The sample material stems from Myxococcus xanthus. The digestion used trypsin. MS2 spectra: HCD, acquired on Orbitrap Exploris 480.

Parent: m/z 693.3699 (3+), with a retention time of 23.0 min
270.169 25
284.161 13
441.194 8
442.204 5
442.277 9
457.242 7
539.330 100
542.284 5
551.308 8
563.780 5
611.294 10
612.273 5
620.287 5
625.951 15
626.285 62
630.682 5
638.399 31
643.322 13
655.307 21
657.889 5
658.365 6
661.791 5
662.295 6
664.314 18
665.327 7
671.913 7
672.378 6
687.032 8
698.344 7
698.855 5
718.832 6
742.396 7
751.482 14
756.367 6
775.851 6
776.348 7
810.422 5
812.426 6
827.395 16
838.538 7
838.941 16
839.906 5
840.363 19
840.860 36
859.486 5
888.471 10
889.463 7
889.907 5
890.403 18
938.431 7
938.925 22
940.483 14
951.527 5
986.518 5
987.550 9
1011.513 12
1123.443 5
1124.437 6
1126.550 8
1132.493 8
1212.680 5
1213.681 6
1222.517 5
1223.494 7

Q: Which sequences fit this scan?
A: LQDRQDALADNSLVPPVAR (near certain)

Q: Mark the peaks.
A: y4+ 442.28 | y5+ 539.33 | y5++ 270.17 | y6+ 638.40 | y7+ 751.48 | b6+ 756.37 | b7+ 827.40 | b8+ 940.48 | b9+ 1011.51 | b10+ 1126.55 | b10++ 563.78 | b12++ 664.31 | b12-H2O++ 655.31

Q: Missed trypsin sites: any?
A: The number of missed sites is 1: after R4.

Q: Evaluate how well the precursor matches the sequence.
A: By calculation the m/z is 693.3711, which means an error of -1.8 ppm.